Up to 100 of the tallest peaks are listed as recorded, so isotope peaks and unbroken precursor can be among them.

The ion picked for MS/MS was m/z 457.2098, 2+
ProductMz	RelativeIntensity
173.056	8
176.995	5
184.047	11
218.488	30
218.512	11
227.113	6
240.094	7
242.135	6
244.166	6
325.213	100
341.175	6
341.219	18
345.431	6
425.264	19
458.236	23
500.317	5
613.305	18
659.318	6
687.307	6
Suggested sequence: DGQTREHA, probability 0.55
Neutral mass: 912.405 Da
Fragment annotation:
173.056 b2
227.113 y2
613.305 y5
687.307 b6

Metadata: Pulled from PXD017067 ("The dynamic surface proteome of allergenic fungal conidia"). Live conidia washed in ammonium bicarbonate, shaved with trypsin for 5 min, filtered and dried; secreted proteins purified by C4 SPE and digested. Nano-RSLC C18 reversed-phase, Q Exactive Plus/HF, positive mode, Top10 DDA with HCD. Sample conditions: organism: Alternaria alternata; material: resting conidia. Proteins were cut into peptides with trypsin.